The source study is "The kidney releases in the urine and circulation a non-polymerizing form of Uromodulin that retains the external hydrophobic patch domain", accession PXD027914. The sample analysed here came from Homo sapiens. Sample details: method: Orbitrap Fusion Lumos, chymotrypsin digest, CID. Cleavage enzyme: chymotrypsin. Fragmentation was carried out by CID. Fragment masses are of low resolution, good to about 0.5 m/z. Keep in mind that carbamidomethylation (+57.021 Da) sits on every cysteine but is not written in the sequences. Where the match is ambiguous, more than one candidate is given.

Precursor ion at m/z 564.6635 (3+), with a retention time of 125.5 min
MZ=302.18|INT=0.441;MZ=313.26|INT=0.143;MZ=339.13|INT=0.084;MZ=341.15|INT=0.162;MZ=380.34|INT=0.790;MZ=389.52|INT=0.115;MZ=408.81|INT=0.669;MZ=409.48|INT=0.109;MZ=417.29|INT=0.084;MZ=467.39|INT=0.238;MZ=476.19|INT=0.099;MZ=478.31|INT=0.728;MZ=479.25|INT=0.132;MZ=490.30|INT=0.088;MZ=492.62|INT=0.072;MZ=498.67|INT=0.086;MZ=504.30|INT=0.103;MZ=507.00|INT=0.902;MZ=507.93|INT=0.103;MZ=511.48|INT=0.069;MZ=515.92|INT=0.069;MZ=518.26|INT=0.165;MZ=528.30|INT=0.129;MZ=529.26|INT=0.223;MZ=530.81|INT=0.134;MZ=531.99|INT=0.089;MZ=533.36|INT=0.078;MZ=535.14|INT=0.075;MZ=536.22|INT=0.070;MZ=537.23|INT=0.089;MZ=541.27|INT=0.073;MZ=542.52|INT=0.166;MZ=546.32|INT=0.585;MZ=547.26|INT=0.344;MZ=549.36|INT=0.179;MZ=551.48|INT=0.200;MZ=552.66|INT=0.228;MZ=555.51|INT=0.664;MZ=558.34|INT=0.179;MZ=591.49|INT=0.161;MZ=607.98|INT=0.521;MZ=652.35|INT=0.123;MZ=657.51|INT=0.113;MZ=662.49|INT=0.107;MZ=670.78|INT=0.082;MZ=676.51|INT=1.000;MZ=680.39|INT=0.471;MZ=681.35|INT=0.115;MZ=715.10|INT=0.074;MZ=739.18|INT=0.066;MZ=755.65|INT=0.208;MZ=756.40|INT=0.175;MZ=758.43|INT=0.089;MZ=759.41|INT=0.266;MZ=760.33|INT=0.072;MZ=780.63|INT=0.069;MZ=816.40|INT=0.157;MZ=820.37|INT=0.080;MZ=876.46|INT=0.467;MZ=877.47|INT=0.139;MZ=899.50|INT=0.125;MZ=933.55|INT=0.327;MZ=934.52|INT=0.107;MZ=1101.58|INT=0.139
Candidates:
1) LGGLPELPVGPALPKAY [0.99]
PTMs: none
Monoisotopic mass: 1690.9658 Da
Error: +1.7 ppm
Share of listed intensity explained: 59%
Bond coverage: 9 of 16
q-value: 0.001
From protein: Agrin (AGRN, O00468)
Protein positions: 2016-2032
Taxon: Homo sapiens
Measured neutral mass: 1690.969 Da
Residues the ladder does not order: L1-L4, P5-L7, P14-A16
Peak labels:
341.15 → b4
380.34 → b8-H2O++ or y7++
389.52 → b8++
408.81 → y8++
467.39 → b10++
478.31 → y4
479.25 → y4 13C
507.00 → y10++
515.92 → b11++
542.52 → b12-H2O++
549.36 → b6-H2O
551.48 → b12++
607.98 → b13++
652.35 → a7
676.51 → y13++
680.39 → b7
681.35 → b7 13C
756.40 → b16++
759.41 → y7
760.33 → y7 13C
816.40 → y8
876.46 → b9
877.47 → b9 13C
933.55 → b10
934.52 → b10 13C
1101.58 → b12